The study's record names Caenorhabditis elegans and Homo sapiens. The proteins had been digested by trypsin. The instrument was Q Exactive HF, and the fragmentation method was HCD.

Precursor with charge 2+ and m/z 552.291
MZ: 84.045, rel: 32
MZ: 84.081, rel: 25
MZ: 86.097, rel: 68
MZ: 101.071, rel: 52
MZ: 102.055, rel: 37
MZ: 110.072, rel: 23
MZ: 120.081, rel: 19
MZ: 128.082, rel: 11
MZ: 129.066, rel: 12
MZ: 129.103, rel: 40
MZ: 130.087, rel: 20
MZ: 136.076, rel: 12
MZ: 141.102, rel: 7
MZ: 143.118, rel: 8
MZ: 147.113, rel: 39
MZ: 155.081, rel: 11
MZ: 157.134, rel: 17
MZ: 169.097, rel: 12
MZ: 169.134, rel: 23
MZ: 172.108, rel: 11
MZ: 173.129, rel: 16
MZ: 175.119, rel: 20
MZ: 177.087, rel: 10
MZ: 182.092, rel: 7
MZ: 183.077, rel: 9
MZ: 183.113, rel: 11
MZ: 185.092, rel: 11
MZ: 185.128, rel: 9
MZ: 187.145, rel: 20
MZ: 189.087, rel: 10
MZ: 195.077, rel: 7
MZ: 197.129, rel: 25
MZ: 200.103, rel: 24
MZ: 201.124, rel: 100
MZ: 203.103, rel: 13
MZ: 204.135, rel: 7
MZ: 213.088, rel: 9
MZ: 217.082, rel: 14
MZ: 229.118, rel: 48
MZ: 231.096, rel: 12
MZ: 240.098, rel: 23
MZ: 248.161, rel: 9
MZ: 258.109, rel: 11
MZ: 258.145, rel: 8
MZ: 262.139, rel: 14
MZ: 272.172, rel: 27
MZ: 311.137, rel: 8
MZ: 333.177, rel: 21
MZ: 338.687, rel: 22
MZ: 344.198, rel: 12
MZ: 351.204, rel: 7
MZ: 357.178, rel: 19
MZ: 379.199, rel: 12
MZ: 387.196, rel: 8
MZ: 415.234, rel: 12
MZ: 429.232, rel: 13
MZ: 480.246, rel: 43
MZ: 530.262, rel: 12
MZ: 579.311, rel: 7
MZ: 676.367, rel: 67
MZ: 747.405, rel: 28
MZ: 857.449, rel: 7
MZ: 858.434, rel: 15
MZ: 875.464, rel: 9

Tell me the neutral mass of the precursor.
Applying (m/z − 1.00728) × 2 yields 1102.567 Da.

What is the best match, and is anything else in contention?
VEQAPVFADK, 99%

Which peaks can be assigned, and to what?
84.045 is imm E-H2O; 84.081 is imm K-NH3; 101.071 is imm Q; 102.055 is imm E; 120.081 is imm F; 129.103 is y1-H2O; 130.087 is y1-NH3; 147.113 is y1; 201.124 is a2; 229.118 is b2; 262.139 is y2; 333.177 is y3; 338.687 is y6++; 344.198 is int PVF; 357.178 is b3; 415.234 is int APVF; 429.232 is y8-H2O++; 480.246 is y4; 530.262 is int PVFAD; 579.311 is y5; 676.367 is y6; 747.405 is y7; 857.449 is y8-H2O; 858.434 is y8-NH3; 875.464 is y8

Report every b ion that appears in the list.
b2 and b3.

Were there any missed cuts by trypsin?
It has none.